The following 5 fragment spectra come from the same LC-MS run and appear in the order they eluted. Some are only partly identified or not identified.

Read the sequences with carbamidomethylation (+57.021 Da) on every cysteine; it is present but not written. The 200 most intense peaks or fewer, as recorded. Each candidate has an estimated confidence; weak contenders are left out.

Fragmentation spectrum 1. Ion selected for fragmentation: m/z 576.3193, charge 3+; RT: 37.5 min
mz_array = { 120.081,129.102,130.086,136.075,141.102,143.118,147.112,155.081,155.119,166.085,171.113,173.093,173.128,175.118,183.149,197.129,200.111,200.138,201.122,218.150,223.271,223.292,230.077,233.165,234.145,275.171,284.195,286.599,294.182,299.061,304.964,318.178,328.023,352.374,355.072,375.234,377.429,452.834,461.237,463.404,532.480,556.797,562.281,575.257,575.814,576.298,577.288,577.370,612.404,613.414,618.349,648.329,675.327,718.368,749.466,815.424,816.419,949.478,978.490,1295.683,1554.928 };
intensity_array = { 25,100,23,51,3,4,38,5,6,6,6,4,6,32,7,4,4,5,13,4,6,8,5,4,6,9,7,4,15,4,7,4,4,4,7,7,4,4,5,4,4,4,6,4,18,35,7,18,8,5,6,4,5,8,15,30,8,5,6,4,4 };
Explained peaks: 147.112 [y1 +K] | 218.150 [y2 +A] | 275.171 [y3 +G] | 461.237 [y5 +AN(+0.98)] | 562.281 [y6 +T] | 718.368 [y8 +GV] | 815.424 [y9 +P] | 978.490 [y10 +Y] | 200.138 [b2 +KA] | 612.404 [b6] | 749.466 [b7 +H] | 375.234 [b7++] | 129.102 [y1-H2O] | 130.086 [y1-NH3] | 201.122 [y2-NH3] | 141.102 [b3-H2O++] | 143.118 [int AV-CO] | 155.081 [int PG] | 171.113 [int AV] | 173.093 [int TA] | 136.075 [Imm-Y]
Hits: {"KAVTVLHYPGVTAN(+0.98)GAK": "probable"}
Error: -3.1 ppm
Organism: Mus musculus

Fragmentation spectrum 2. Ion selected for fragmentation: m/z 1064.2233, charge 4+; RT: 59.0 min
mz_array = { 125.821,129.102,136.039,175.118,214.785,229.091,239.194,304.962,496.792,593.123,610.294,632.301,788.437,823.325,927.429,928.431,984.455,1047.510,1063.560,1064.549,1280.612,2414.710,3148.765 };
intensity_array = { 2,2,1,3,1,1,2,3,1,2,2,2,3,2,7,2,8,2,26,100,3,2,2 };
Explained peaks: 175.118 [y1 +R] | 610.294 [y5] | 927.429 [y8 +PGY] | 984.455 [y9 +G] | 1280.612 [y12 +PAQ] | 823.325 [b6] | 632.301 [y12-NH3++] | 928.431 [y8 M+1]
Hits: {"MHNYNYGGNLQENPGGPSLMHGQTWTSPAQGPGYSQGYR via the M+2 peak": "uncertain"}

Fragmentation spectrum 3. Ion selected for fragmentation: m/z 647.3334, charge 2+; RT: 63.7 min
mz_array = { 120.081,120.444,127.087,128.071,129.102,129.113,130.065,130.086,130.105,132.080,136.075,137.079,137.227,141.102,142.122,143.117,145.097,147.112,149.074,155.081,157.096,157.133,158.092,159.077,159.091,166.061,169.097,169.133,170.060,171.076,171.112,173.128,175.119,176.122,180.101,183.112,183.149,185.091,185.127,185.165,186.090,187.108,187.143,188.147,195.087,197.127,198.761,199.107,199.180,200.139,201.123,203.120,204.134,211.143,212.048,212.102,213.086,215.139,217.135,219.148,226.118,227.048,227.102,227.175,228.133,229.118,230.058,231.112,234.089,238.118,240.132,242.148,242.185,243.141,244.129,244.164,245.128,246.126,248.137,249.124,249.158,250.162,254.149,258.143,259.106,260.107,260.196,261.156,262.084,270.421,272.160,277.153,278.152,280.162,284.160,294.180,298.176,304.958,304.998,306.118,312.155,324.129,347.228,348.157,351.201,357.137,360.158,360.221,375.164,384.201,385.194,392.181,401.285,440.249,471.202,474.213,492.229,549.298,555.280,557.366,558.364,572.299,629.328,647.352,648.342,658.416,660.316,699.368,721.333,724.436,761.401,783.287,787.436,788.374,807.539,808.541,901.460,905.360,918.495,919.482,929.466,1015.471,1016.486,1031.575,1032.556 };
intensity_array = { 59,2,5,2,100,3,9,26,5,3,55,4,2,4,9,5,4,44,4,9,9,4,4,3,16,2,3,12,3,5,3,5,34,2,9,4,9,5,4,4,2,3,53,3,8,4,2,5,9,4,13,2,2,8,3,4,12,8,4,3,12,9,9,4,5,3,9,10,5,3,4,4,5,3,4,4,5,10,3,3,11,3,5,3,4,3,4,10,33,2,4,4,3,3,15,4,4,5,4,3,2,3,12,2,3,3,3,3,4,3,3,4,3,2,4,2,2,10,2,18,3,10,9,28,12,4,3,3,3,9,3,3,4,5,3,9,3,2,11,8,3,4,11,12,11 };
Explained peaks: 147.112 [y1 +K] | 260.196 [y2 +L] | 347.228 [y3 +S] | 557.366 [y5 +PL] | 658.416 [y6 +T] | 918.495 [y8 +ME] | 1031.575 [y9 +L] | 262.084 [b2 +TC] | 375.164 [b3 +L] | 129.102 [y1-H2O] | 130.086 [y1-NH3] | 242.185 [y2-H2O] | 901.460 [y8-NH3] | 234.089 [a2] | 558.364 [y5 M+1]
Hits: {"TCLMETPLSLK via the M+1 peak": "secure"}

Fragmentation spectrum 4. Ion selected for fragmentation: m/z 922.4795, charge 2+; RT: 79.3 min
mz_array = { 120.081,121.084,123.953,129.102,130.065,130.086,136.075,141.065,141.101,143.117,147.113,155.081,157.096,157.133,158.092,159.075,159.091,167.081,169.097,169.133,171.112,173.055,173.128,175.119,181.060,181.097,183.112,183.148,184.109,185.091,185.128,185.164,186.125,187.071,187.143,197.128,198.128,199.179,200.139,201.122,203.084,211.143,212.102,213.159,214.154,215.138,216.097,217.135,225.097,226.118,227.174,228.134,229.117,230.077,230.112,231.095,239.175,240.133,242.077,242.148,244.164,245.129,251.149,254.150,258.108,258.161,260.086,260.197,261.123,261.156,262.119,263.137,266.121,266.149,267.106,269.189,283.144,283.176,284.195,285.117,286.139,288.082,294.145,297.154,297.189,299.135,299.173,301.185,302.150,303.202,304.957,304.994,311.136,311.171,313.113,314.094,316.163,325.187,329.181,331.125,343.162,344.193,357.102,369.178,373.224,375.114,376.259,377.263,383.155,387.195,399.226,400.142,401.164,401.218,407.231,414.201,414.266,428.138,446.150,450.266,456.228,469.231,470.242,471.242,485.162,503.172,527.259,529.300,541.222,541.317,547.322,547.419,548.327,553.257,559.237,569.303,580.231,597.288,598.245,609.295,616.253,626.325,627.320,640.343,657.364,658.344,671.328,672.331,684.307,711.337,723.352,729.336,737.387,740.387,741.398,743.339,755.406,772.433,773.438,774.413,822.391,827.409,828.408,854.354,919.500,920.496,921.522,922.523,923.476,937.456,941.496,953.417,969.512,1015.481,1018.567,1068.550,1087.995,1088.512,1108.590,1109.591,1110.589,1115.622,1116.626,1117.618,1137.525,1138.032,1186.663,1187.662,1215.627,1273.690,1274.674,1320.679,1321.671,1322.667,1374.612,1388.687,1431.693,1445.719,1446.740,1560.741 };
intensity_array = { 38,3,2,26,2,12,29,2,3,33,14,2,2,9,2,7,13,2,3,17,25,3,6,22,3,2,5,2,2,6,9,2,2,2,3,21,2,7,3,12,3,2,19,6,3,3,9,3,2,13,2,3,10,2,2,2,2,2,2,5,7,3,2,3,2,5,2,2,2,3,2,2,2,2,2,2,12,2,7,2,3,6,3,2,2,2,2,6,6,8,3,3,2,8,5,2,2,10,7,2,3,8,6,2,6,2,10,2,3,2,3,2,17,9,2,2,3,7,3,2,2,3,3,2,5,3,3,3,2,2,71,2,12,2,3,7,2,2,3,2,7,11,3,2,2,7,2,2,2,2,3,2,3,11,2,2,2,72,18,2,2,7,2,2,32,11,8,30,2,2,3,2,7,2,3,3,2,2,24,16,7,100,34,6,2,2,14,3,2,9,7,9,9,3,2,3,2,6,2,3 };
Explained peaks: 147.113 [y1 +K] | 303.202 [y3 +GV] | 450.266 [y4 +F] | 547.322 [y5 +P] | 772.433 [y7 +PQ] | 919.500 [y8 +F] | 1018.567 [y9 +V] | 1115.622 [y10 +P] | 1186.663 [y11 +A] | 1273.690 [y12 +S] | 171.112 [b2 +GI] | 284.195 [b3 +L] | 399.226 [b4 +D] | 729.336 [b8] | 129.102 [y1-H2O] | 130.086 [y1-NH3] | 755.406 [y7-NH3] | 553.257 [b6-H2O] | 143.117 [a2] | 141.065 [int SA-H2O] | 141.101 [int AP-CO] | 157.096 [int GV] | 159.075 [int SA] | 169.097 [int AP] | 169.133 [int PV-CO] | 173.055 [int DG] | 197.128 [int PV] | 199.179 [int IL-CO] | 201.122 [int LD-CO] | 217.135 [int FP-CO] | 226.118 [int PQ] | 227.174 [int IL] | 229.117 [int LD] | 242.077 [int GN(+0.98)S-H2O] | 245.129 [int FP] | 260.086 [int GN(+0.98)S] | 286.139 [int LDG] | 288.082 [int DGN(+0.98)] | 302.150 [int PFG] | 331.125 [int GN(+0.98)SA] | 375.114 [int DGN(+0.98)S] | 401.164 [int LDGN(+0.98)] | 401.218 [int PFGV] | 470.242 [int FPQP] | 527.259 [int PQPFG] | 569.303 [int PVFPQ] | 626.325 [int PQPFGV] | 120.081 [Imm-F] | 121.084 [Imm-F M+1] | 471.242 [int FPQP M+1] | 548.327 [y5 M+1] | 773.438 [y7 M+1] | 920.496 [y8 M+1] | 1116.626 [y10 M+1] | 1187.662 [y11 M+1]
Hits: {"GILDGN(+0.98)SAPVFPQPFGVK": "secure"}
Error: -3.9 ppm
Organism: Mus musculus

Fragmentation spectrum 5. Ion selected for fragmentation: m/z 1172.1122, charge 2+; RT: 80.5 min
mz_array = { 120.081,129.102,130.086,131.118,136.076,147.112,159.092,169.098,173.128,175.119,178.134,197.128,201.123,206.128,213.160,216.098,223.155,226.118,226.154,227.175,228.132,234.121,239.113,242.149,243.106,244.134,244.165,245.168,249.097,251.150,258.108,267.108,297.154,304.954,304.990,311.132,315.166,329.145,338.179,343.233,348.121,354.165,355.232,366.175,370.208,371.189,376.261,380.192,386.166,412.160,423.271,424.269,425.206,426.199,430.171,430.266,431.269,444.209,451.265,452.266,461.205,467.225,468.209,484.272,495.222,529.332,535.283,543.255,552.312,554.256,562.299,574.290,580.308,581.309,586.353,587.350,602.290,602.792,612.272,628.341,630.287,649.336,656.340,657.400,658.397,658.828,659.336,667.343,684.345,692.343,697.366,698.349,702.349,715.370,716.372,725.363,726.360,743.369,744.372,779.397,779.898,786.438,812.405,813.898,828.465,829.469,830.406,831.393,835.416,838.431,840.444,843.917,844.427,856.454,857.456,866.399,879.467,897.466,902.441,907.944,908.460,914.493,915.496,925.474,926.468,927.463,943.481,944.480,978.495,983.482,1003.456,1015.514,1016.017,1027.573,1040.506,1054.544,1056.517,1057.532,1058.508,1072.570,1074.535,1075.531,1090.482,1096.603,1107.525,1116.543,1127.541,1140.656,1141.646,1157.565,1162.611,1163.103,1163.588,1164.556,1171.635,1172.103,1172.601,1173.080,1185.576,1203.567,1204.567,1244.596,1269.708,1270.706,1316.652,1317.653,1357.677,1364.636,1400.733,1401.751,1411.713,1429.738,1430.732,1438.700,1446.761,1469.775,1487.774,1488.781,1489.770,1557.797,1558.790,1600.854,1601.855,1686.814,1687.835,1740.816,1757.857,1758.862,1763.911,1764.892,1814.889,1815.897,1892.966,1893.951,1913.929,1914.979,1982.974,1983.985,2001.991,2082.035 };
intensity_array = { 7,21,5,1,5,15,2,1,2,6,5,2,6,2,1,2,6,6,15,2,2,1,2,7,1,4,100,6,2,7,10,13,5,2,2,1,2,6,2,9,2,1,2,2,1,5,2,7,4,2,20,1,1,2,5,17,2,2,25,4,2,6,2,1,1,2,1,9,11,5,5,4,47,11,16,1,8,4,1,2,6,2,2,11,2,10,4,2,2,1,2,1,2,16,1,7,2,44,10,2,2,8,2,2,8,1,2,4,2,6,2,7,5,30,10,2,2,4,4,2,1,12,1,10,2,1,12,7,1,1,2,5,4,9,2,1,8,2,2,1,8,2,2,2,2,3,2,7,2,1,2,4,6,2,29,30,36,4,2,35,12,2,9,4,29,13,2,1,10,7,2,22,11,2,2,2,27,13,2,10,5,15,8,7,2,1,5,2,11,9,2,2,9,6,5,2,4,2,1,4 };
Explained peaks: 147.112 [y1 +K] | 244.165 [y2 +P] | 343.233 [y3 +V] | 430.266 [y4 +S] | 529.332 [y5 +V] | 586.353 [y6 +G] | 657.400 [y7 +A] | 786.438 [y8 +E] | 914.493 [y9 +Q] | 1027.573 [y10 +L] | 1140.656 [y11 +L] | 1269.708 [y12 +E] | 1400.733 [y13 +M] | 1487.774 [y14 +S] | 1600.854 [y15 +L] | 1763.911 [y16 +Y] | 1892.966 [y17 +E] | 1015.514 [y18++ +H] | 201.123 [b2 +LS] | 451.265 [b4 +LH] | 580.308 [b5 +E] | 743.369 [b6 +Y] | 856.454 [b7 +L] | 943.481 [b8 +S] | 1074.535 [b9 +M] | 1203.567 [b10 +E] | 602.290 [b10++] | 1316.652 [b11 +L] | 658.828 [b11++] | 1429.738 [b12 +L] | 715.370 [b12++] | 1557.797 [b13 +Q] | 779.397 [b13++] | 1686.814 [b14 +E] | 843.917 [b14++] | 1757.857 [b15 +A] | 1814.889 [b16 +G] | 907.944 [b16++] | 129.102 [y1-H2O] | 130.086 [y1-NH3] | 226.154 [y2-H2O] | 897.466 [y9-NH3] | 1469.775 [y14-H2O] | 562.299 [b5-H2O] | 725.363 [b6-H2O] | 838.431 [b7-H2O] | 925.474 [b8-H2O] | 1056.517 [b9-H2O] | 1411.713 [b12-H2O] | 835.416 [b14-NH3++] | 1982.974 [b18-H2O] | 2082.035 [b19-H2O] | 173.128 [a2] | 423.271 [a4] | 552.312 [a5] | 915.496 [a8] | 1163.103 [precursor-H2O++] | 1163.588 [precursor-NH3++] | 197.128 [int VP] | 223.155 [int LH-CO] | 227.175 [int LL] | 228.132 [int AGV] | 239.113 [int HE-CO] | 242.149 [int LQ] | 249.097 [int HE-H2O] | 251.150 [int LH] | 258.108 [int QE] | 267.108 [int HE] | 311.132 [int QEA-H2O] | 315.166 [int AGVS] | 329.145 [int QEA] | 338.179 [int SLH] | 348.121 [int SME] | 355.232 [int LLQ] | 371.189 [int LQE] | 380.192 [int LHE] | 386.166 [int QEAG] | 412.160 [int HEY-H2O] | 430.171 [int HEY] | 461.205 [int LSME] | 467.225 [int SLHE] | 484.272 [int ELLQ] | 495.222 [int YLSM] | 543.255 [int LHEY] | 136.076 [Imm-Y] | 245.168 [y2 M+1] | 431.269 [y4 M+1] | 452.266 [b4 M+1] | 581.309 [b5 M+1] | 602.792 [b10++ M+1] | 658.397 [y7 M+1] | 659.336 [b11++ M+1] | 726.360 [b6-H2O M+1] | 744.372 [b6 M+1] | 779.898 [b13++ M+1] | 857.456 [b7 M+1] | 944.480 [b8 M+1] | 1016.017 [y18++ M+1] | 1075.531 [b9 M+1] | 1204.567 [b10 M+1] | 1270.706 [y12 M+1] | 1317.653 [b11 M+1] | 1430.732 [b12 M+1] | 1488.781 [y14 M+1] | 1558.790 [b13 M+1] | 1601.855 [y15 M+1] | 1758.862 [b15 M+1] | 1815.897 [b16 M+1] | 1983.985 [b18-H2O M+1]
Hits: {"LSLHEYLSMELLQEAGVSVPK": "secure"}
Error: -4.0 ppm
Organism: Mus musculus
Termini: one end was not made by the enzyme

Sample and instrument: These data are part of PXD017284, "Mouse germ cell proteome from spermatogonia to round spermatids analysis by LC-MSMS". Species: Mus musculus. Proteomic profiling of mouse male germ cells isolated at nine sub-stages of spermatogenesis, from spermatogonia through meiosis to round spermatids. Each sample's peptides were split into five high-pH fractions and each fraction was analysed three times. Sample conditions: material: male germ cells; fraction: fraction 4. The digestion used trypsin. Data were collected with HCD fragmentation on Q Exactive HF.